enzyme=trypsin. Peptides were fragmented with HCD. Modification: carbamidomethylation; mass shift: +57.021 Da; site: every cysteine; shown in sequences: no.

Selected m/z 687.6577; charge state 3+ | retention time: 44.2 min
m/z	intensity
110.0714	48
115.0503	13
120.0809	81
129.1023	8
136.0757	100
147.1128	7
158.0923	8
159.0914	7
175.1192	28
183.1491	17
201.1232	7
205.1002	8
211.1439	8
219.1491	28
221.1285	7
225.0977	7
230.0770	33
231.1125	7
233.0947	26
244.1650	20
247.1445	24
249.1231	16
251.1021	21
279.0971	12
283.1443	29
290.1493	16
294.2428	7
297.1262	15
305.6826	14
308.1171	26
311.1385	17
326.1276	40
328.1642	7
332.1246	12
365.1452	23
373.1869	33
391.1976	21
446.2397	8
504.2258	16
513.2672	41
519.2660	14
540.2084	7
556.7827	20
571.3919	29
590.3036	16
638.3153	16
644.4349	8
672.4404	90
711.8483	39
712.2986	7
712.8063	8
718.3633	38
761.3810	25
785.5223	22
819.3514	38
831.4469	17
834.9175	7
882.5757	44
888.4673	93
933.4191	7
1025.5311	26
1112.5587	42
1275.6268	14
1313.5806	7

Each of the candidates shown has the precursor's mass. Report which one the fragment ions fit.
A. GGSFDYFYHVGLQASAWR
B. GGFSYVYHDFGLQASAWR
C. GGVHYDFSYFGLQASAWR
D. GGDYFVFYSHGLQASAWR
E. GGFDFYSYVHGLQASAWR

Candidate D: GGDYFVFYSHGLQASAWR. b and y ion matches: 7 for A, 7 for B, 7 for C, 18 for D and 9 for E.

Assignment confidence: very strong, 99%
Fragment matches: 110.0714 = immonium H | 115.0503 = b2 | 120.0809 = immonium F | 136.0757 = immonium Y | 158.0923 = y1-NH3 | 159.0914 = immonium W | 175.1192 = y1 | 219.1491 = internal FV-CO | 225.0977 = internal SH | 230.0770 = b3 | 247.1445 = internal FV | 251.1021 = internal YS | 279.0971 = internal DY | 283.1443 = internal YF-CO | 311.1385 = internal YF | 513.2672 = y9 2+ | 519.2660 = y4 | 540.2084 = b5 | 556.7827 = y10 2+ | 590.3036 = y5 | 638.3153 = y11 2+ | 711.8483 = y12 2+ | 718.3633 = y6 | 761.3810 = y13 2+ | 831.4469 = y7 | 834.9175 = y14 2+ | 888.4673 = y8 | 1025.5311 = y9 | 1112.5587 = y10 | 1275.6268 = y11